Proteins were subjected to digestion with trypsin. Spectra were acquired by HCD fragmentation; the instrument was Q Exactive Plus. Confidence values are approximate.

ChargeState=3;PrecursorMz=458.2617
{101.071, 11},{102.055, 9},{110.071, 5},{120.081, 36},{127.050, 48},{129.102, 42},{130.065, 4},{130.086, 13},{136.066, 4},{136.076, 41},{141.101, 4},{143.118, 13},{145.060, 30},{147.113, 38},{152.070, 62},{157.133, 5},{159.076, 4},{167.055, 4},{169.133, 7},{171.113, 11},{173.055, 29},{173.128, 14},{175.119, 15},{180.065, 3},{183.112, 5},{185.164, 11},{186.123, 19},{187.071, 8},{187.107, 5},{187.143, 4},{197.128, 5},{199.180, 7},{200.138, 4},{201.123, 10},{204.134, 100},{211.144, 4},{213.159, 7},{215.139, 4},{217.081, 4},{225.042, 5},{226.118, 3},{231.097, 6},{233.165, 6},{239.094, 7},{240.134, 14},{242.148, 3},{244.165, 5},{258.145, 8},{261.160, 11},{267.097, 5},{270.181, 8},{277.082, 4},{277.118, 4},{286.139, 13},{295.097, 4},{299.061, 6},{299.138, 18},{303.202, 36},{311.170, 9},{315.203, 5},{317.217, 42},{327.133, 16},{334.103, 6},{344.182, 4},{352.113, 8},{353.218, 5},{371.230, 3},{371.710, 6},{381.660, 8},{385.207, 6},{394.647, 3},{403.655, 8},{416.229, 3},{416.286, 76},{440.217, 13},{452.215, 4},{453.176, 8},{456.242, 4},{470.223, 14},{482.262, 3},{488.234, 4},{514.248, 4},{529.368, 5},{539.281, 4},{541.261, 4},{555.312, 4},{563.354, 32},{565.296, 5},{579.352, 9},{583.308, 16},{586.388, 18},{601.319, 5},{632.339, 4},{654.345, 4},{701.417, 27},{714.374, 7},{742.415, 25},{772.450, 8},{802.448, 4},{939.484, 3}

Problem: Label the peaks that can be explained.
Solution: a1 = 102.055, y1-H2O = 129.102, y1-NH3 = 130.086, y1 = 147.113, y2-H2O = 186.123, y2-NH3 = 187.107, y2 = 204.134, b2-H2O = 240.134, b2 = 258.145, int GLV = 270.181, int DGL = 286.139, y3 = 317.217, int TEL = 344.182, int DGLV = 385.207, y4 = 416.286, b4-H2O = 470.223, b4 = 488.234, y5 = 529.368, b5-H2O = 583.308, y6 = 586.388, b5 = 601.319, b6-H2O = 654.345, y7 = 701.417, y8 = 772.450, b9-H2O = 939.484

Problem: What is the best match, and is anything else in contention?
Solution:
1. EKTELADGLVLGK | almost certain

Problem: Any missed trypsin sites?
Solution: It contains 1, located after K2.